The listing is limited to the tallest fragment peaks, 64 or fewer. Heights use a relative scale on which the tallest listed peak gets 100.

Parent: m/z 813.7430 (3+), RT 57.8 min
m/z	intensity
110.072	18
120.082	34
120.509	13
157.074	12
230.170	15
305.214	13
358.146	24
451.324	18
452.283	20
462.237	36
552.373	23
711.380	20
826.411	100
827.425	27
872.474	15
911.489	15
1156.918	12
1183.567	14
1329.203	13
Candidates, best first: {"[TMTpro]-FMQDPMEVFVDDETK[TMTpro]": 0.90}
Modifications: a TMTpro tag on the N-terminus and a TMTpro tag on K15
Precursor mass error: +3.2 ppm
Bond coverage: 6 of 14
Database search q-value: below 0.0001
Species: Mus musculus
Precursor neutral mass: 2438.207 Da
Order not shown by the fragments: M2-Q3, P5-E7, V8-E13
Explained peaks:
451.32  y1
552.37  y2
452.28  b1
711.38  b3
826.41  b4
1183.57  b7
358.15  int PME
120.08  Imm-F
305.21  whole tag

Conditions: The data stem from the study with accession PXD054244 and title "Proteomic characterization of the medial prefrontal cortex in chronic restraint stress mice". Biological source: Mus musculus. Sample details: material: medial prefrontal cortex. Enzymatic digestion was performed using trypsin. Measured on Orbitrap Fusion Lumos.